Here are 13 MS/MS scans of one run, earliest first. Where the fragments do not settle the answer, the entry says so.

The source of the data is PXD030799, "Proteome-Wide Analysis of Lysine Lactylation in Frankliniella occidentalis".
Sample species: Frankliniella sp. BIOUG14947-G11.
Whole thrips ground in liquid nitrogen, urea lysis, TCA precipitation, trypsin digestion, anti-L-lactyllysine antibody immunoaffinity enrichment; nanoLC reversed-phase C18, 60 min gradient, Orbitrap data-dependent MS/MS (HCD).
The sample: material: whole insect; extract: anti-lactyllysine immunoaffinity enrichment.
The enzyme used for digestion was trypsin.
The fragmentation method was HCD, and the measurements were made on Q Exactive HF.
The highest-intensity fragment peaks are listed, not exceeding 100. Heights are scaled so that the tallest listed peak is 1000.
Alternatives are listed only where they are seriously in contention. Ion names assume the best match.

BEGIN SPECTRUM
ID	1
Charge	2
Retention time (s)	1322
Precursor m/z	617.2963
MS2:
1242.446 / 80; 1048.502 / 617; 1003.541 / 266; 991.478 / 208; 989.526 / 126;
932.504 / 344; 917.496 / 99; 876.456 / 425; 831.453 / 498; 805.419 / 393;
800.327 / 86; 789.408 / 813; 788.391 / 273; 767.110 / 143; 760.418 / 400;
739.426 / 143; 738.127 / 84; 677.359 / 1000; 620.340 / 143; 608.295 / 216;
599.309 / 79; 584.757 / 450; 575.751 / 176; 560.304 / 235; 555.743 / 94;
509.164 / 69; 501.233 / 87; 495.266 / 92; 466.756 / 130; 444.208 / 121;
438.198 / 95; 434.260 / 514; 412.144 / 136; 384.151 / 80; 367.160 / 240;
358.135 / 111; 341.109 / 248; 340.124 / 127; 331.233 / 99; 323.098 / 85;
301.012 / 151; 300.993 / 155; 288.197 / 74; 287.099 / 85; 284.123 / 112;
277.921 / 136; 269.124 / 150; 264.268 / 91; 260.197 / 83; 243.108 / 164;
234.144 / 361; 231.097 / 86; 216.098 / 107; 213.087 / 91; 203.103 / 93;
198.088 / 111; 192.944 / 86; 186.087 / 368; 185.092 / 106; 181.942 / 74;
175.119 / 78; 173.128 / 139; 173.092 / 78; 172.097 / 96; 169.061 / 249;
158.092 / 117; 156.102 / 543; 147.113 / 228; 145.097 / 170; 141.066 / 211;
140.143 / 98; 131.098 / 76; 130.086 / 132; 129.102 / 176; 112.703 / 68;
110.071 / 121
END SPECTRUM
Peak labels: 677.359 y5, 1048.502 y9, 434.260 y3, 876.456 y7, 805.419 y6, 186.087 b2, 234.144 y2, 788.391 y6-NH3, 169.061 b2-NH3, 341.109 b4-NH3, 147.113 y1, 608.295 prec-H2O^2, 991.478 y8, 129.102 y1-H2O, 243.108 b3, 620.340 y4, 412.144 b5-NH3, 130.086 y1-NH3, 340.124 b4-H2O, 158.092 a2, 358.135 b4, 800.327 b8, 287.099 internal-NGD
Proposed sequence: ANGDAQGWK(+72.02)SK
Match probability: 0.90
Precursor mass error: -0.4 ppm

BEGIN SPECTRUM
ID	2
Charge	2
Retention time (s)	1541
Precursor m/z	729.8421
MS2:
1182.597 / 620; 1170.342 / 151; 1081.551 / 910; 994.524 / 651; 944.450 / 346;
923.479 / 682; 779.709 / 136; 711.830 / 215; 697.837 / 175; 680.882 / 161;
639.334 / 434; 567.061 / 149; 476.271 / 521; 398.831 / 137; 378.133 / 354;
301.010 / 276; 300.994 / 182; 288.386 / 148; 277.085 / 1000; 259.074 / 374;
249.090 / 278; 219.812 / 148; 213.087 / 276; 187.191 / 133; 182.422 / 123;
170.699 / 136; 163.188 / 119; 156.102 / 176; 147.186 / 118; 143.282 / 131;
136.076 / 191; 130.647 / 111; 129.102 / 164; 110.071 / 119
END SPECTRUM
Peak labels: 277.085 b2, 1081.551 y9, 923.479 y7, 994.524 y8, 1182.597 y10, 476.271 y3, 639.334 y4, 259.074 b2-H2O, 378.133 b3, 249.090 a2, 213.087 b2-CH4SO, 136.076 Imm-Y, 697.837 prec-CH4SO^2, 129.102 y1-H2O
Proposed sequence: M(+15.99)ETSAGNLYK(+72.02)EK
Match probability: 0.85
Next best: M(+15.99)ETSAGNLYKEK(+72.02), probability 0.05
The doubt is over which residue is modified.
Precursor mass error: -0.8 ppm

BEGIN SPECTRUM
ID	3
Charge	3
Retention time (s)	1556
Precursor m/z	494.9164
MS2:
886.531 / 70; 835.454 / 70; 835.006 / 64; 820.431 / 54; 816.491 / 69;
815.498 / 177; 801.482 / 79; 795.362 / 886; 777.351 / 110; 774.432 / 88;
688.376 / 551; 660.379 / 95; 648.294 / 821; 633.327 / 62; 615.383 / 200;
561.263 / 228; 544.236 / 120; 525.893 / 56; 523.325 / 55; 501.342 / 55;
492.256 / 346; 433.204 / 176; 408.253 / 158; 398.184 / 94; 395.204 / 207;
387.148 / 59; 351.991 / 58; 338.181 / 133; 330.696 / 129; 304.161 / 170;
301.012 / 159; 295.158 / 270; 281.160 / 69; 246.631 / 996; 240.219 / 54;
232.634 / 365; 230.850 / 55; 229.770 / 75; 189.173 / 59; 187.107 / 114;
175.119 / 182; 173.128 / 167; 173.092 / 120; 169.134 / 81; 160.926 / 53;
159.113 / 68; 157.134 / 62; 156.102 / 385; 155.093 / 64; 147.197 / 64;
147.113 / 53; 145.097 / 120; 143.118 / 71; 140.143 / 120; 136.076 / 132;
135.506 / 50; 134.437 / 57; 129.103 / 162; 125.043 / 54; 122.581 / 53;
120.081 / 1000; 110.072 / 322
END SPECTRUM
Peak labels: 120.081 Imm-F, 246.631 b4^2, 795.362 y6, 648.294 y5, 688.376 b6, 492.256 b4, 110.072 Imm-H, 295.158 b5^2, 561.263 y4, 395.204 b3, 175.119 y1, 433.204 y3, 304.161 y2, 338.181 b2, 544.236 y4-NH3, 777.351 y6-H2O, 660.379 a6, 398.184 y6^2, 387.148 internal-QEE
Proposed sequence: HK(+72.02)GPPVFSQEER
Match probability: 0.90
Precursor mass error: +0.7 ppm

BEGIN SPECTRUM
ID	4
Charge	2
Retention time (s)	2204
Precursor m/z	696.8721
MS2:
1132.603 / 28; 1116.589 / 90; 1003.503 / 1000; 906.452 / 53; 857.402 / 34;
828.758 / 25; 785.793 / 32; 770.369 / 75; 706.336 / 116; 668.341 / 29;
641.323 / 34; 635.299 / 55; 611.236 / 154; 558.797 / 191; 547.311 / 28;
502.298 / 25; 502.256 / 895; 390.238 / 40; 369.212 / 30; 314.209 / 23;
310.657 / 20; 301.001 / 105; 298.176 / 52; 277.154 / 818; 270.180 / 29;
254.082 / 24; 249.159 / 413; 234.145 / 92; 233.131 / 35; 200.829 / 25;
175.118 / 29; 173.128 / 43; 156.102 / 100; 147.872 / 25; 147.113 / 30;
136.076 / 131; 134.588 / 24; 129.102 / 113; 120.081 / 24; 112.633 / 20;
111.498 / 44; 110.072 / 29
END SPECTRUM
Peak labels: 1003.503 y9, 502.256 y9^2, 277.154 b2, 249.159 a2, 558.797 y10^2, 136.076 Imm-Y, 706.336 y7, 129.102 y1-H2O, 234.145 y2, 1116.589 y10, 635.299 y6, 906.452 y8, 298.176 internal-PK(+72.02), 390.238 b3, 641.323 internal-PK(+72.02)ASNA, 369.212 internal-PK(+72.02)A, 147.113 y1, 270.180 internal-PK(+72.02)-CO
Proposed sequence: YLIPK(+72.02)ASNAESK
Match probability: 0.90
Precursor mass error: +0.0 ppm

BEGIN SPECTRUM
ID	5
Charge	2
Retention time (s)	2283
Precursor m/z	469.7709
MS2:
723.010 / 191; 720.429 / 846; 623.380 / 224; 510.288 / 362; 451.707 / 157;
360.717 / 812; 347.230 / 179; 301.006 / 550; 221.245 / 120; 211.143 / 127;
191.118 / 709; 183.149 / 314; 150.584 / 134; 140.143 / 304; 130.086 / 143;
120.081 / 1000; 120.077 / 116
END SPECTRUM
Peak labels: 120.081 Imm-F, 720.429 y5, 360.717 y5^2, 191.118 a2, 510.288 y3, 183.149 internal-PL-CO, 623.380 y4, 347.230 y2, 130.086 y1-NH3, 211.143 internal-PL
Proposed sequence: AFPLYK(+72.02)K
Match probability: 0.80
Next best: AFPLYKK(+72.02), probability 0.05
The doubt is over which residue is modified.

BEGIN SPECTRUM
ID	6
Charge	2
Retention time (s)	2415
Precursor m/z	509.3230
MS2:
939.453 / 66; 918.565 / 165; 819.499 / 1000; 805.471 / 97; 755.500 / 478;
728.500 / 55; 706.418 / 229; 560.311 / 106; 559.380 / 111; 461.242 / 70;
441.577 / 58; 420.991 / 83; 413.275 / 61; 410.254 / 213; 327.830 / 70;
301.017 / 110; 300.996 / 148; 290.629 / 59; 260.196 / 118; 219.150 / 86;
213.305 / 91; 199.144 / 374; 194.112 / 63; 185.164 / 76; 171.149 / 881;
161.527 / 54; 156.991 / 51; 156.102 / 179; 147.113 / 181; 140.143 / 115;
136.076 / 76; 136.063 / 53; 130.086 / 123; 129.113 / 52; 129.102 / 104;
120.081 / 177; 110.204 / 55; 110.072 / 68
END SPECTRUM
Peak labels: 819.499 y6, 171.149 a2, 755.500 y6-CH4SO, 199.144 b2, 706.418 y5, 410.254 y6^2, 147.113 y1, 918.565 y7, 130.086 y1-NH3, 260.196 y2, 559.380 y4, 560.311 internal-VLM(+15.99)K(+72.02), 129.102 y1-H2O, 461.242 internal-LM(+15.99)K(+72.02), 413.275 internal-K(+72.02)VL
Proposed sequence: VVLM(+15.99)K(+72.02)VLK
Match probability: 0.90
Precursor mass error: +1.0 ppm

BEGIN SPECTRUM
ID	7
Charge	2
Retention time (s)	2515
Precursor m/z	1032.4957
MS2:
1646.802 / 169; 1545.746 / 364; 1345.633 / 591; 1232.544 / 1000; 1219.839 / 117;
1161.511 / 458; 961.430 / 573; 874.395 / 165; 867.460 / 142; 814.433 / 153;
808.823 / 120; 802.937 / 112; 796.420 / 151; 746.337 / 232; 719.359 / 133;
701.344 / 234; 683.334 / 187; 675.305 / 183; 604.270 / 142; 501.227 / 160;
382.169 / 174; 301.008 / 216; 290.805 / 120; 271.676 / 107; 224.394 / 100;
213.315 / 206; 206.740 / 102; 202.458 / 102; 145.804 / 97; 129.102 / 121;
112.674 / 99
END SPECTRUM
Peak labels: 1232.544 y12, 1345.633 y13, 961.430 y9, 1161.511 y11, 1545.746 y14, 701.344 b7-H2O, 746.337 y7, 675.305 y6, 1646.802 y15, 874.395 y8, 501.227 b6-H2O, 814.433 b8-H2O, 604.270 y5, 719.359 b7
Proposed sequence: SGTATTK(+72.02)LAEASQAADEANR
Match probability: 0.90
Precursor mass error: +0.1 ppm

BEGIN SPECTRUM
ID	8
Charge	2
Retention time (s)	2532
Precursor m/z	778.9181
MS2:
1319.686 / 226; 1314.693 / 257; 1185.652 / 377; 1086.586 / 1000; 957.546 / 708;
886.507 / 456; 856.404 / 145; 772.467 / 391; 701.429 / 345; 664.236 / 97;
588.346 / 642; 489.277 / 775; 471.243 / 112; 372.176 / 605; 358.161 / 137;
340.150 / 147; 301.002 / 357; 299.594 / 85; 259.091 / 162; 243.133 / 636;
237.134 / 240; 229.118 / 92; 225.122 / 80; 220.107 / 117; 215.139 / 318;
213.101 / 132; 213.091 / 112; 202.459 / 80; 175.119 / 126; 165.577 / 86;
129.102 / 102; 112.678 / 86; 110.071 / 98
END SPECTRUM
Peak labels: 1086.586 y10, 489.277 y4, 957.546 y9, 588.346 y5, 243.133 b2, 372.176 b3, 886.507 y8, 772.467 y7, 1185.652 y11, 701.429 y6, 215.139 a2, 1314.693 y12, 259.091 internal-EE, 340.150 internal-EEV-H2O, 856.404 b8, 358.161 internal-EEV, 175.119 y1, 471.243 b4, 229.118 internal-EV, 225.122 b2-H2O
Proposed sequence: LEEVEANAIVGGK(+72.02)R
Match probability: 0.90
Precursor mass error: +0.7 ppm

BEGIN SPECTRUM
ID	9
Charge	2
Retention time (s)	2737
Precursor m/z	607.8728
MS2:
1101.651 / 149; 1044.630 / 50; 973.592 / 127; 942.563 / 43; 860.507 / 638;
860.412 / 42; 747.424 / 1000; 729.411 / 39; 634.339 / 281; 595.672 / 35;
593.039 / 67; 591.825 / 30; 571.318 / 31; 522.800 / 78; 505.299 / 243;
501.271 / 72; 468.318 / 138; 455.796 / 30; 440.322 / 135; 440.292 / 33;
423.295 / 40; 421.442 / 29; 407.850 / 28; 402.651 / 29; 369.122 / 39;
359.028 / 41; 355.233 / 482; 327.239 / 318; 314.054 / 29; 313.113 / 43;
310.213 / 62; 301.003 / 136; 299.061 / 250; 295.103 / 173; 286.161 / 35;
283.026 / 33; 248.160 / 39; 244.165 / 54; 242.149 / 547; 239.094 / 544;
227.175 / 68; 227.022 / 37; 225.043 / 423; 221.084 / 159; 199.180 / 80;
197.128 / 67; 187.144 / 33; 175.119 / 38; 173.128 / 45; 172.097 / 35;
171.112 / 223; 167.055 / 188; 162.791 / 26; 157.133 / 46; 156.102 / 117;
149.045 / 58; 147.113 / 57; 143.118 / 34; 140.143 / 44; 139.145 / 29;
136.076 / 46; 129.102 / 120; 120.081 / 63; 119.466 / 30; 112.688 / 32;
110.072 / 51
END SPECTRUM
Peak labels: 747.424 y6, 860.507 y7, 242.149 b3, 355.233 b4, 327.239 a4, 634.339 y5, 505.299 y4, 171.112 b2, 1101.651 y10, 468.318 b5, 440.322 a5, 973.592 y8, 129.102 y1-H2O, 199.180 internal-LI-CO, 227.175 internal-LI, 147.113 y1, 1044.630 y9, 729.411 y6-H2O, 248.160 y2, 143.118 a2
Proposed sequence: LGALIIEGK(+72.02)TK
Match probability: 0.90
Precursor mass error: +2.4 ppm

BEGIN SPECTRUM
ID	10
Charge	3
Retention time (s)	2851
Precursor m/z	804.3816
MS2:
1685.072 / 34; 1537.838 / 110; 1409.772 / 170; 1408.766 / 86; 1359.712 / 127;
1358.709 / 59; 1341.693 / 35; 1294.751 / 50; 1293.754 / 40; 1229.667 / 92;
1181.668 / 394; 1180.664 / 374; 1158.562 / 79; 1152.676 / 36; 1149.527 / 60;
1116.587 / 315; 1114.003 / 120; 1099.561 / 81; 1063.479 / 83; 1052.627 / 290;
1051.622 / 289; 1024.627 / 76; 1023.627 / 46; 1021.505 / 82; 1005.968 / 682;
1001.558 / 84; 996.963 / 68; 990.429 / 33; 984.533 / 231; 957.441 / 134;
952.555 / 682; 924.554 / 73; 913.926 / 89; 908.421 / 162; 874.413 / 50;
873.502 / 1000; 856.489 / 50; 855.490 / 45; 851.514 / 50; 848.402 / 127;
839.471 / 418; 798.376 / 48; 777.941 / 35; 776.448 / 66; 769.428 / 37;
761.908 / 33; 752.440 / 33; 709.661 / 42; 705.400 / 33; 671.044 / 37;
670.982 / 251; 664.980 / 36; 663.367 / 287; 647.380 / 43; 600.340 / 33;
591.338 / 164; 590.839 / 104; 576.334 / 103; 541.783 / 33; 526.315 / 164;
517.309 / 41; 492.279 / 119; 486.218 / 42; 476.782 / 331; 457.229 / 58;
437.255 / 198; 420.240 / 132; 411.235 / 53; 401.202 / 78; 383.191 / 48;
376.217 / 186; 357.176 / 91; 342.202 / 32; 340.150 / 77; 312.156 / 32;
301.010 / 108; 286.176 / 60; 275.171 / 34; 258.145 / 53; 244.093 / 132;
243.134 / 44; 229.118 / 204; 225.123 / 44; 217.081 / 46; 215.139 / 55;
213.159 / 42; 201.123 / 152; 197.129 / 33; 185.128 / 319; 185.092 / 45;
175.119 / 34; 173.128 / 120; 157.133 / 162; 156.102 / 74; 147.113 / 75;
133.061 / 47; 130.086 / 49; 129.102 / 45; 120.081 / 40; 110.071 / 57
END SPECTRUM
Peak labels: 1005.968 y17^2, 185.128 b2, 157.133 a2, 908.421 y8, 957.441 y16^2, 1114.003 y19^2, 913.926 y15^2, 1063.479 y18^2, 1021.505 y9, 1158.562 y10, 401.202 b4, 996.963 y17-H2O^2, 286.176 b3, 1149.527 y20^2, 110.071 Imm-H, 798.376 prec-H2O^3, 383.191 b4-H2O, 120.081 Imm-F, 175.119 y1
Proposed sequence: LATDPSM(+15.99)SK(+72.02)SFHLGQTEFNGR
Match probability: 0.60

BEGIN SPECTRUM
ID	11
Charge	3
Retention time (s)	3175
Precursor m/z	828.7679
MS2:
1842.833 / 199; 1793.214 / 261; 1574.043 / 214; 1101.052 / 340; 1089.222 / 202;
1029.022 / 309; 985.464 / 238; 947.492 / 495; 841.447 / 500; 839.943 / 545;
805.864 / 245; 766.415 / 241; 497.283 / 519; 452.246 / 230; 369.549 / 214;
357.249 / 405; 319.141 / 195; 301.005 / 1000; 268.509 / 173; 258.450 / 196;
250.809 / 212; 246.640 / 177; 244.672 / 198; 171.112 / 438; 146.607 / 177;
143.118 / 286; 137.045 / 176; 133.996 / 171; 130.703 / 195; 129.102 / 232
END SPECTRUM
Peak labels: no ion series assigned
Proposed sequence: unassigned

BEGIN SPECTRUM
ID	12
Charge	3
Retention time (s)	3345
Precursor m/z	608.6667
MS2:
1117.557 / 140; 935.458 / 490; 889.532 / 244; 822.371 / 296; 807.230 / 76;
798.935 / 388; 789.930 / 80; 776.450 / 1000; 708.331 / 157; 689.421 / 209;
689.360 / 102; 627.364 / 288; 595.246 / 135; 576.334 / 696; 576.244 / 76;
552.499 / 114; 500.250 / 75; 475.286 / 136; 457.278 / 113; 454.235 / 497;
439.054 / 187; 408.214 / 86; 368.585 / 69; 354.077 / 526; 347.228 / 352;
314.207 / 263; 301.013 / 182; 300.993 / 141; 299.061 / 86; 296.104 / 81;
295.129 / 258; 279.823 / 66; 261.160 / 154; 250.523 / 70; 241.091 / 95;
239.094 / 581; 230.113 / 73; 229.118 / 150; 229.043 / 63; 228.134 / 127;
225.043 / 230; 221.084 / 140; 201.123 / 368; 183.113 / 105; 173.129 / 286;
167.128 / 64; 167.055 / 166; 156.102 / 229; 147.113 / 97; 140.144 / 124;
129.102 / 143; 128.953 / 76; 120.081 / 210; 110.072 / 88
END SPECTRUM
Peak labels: 776.450 y6, 576.334 y4, 935.458 b9, 798.935 y13^2, 201.123 internal-LS, 347.228 y2, 822.371 b8, 627.364 y10^2, 173.129 internal-LS-CO, 314.207 internal-ILS, 889.532 y7, 689.421 y5, 708.331 b7, 229.118 internal-LD, 129.102 y1-H2O, 1117.557 b11-H2O, 475.286 y3, 228.134 b3, 457.278 y3-H2O, 183.113 internal-LS-H2O, 147.113 y1, 110.072 Imm-H, 789.930 y13-H2O^2, 230.113 internal-TQ
Proposed sequence: GGLDEVHNILSITQK(+72.02)K
Match probability: 0.90
Precursor mass error: -0.3 ppm

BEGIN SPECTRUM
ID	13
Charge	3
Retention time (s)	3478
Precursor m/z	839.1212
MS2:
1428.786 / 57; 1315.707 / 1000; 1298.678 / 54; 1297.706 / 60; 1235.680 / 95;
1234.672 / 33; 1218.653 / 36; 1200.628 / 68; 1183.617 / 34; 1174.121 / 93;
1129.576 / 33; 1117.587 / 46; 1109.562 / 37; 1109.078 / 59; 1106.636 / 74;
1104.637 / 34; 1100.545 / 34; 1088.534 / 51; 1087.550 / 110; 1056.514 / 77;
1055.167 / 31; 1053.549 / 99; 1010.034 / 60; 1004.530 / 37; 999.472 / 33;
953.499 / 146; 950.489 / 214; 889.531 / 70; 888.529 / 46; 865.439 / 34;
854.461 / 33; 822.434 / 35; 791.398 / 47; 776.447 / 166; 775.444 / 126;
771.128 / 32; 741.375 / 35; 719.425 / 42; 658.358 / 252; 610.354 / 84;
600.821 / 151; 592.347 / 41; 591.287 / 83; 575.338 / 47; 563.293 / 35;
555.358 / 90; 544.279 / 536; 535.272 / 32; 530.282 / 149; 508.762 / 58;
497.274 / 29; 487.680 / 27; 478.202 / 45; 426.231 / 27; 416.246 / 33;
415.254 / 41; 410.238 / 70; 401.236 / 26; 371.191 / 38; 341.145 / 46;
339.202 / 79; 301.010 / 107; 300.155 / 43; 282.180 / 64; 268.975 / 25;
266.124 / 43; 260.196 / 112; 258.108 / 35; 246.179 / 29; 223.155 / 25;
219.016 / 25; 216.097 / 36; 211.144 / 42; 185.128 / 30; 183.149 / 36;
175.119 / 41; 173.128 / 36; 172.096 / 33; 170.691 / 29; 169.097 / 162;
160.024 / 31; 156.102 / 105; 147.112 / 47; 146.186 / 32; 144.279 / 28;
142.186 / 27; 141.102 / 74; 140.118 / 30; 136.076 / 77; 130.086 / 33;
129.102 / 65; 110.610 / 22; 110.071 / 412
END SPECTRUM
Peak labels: 1315.707 y11, 544.279 b10^2, 110.071 Imm-H, 658.358 y11^2, 950.489 b9, 169.097 b2, 600.821 b11^2, 953.499 y16^2, 260.196 y2, 1087.550 b10, 1053.549 y18^2, 1174.121 y20^2, 610.354 b6, 591.287 internal-PDQHI, 339.202 internal-PLQ, 141.102 a2, 410.238 b4, 1200.628 b11, 129.102 y1-H2O, 282.180 b3, 1010.034 y17^2, 1109.078 y19-NH3^2, 1428.786 y12, 1298.678 y11-NH3, 147.112 y1, 575.338 y5, 1117.587 y19^2, 341.145 internal-PDQ, 478.202 internal-PDQH, 266.124 internal-QH, 211.144 internal-PL, 592.347 b6-H2O, 1004.530 y8, 183.149 internal-PL-CO, 1218.653 y10, 216.097 internal-QS, 822.434 b8, 741.375 internal-PTLNK(+72.02)D, 1183.617 b11-NH3, 130.086 y1-NH3, 535.272 b10-H2O^2, 497.274 b5, 426.231 internal-PLQS
Proposed sequence: APLQSLPDQHIPTLNK(+72.02)DLSDLK
Match probability: 0.70